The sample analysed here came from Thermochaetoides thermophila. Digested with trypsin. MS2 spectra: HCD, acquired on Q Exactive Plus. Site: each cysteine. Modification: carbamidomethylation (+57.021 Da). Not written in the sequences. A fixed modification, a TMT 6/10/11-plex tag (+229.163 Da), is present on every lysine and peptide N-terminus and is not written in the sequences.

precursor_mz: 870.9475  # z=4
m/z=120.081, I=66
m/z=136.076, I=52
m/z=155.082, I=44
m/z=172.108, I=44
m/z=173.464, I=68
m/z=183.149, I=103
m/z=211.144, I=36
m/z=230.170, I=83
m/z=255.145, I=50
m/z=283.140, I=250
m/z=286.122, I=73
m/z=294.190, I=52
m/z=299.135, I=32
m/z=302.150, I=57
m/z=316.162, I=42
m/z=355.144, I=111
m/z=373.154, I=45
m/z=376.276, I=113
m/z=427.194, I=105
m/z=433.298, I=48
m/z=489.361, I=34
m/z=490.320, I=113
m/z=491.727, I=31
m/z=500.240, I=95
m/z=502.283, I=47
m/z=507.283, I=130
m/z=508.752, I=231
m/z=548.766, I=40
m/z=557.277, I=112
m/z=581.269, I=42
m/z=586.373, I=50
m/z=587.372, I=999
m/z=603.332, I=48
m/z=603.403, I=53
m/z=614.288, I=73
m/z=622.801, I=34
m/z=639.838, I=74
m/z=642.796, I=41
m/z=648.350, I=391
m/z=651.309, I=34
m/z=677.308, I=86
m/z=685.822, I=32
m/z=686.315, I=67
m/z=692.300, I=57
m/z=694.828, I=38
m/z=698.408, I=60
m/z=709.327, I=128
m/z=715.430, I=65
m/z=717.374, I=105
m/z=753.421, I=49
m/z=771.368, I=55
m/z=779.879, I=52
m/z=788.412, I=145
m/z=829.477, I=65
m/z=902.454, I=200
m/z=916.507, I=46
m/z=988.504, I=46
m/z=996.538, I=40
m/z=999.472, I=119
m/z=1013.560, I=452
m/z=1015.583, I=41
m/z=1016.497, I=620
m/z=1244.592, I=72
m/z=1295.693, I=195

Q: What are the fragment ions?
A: 376.276 is y1; 433.298 is y2; 490.320 is y3; 587.372 is y4; 294.190 is y4(2+); 715.430 is y5; 829.477 is y6; 916.507 is y7; 1013.560 is y8; 507.283 is y8(2+); 1295.693 is y11; 648.350 is y11(2+); 753.421 is y13(2+); 502.283 is b3; 603.332 is b4; 717.374 is b5; 788.412 is b6; 902.454 is b7; 1016.497 is b8; 1244.592 is b10; 698.408 is y5-17; 996.538 is y8-17; 639.838 is y11-17(2+); 999.472 is b8-17; 988.504 is a8; 155.082 is internal-PG; 183.149 is internal-PI-28; 211.144 is internal-PI; 283.140 is internal-PGQ; 286.122 is internal-PMG; 299.135 is internal-PSN; 302.150 is internal-GFP; 373.154 is internal-PMGS; 427.194 is internal-QPSN; 581.269 is internal-PGQPSN; 120.081 is immonium F; 230.170 is whole tag

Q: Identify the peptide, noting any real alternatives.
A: ASNTNANNPMGSLGAAAGFPIPGQPSNQPGGK, 99%

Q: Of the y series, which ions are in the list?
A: y1, y2, y3, y4, y5, y6, y7, y8, y11 and y13.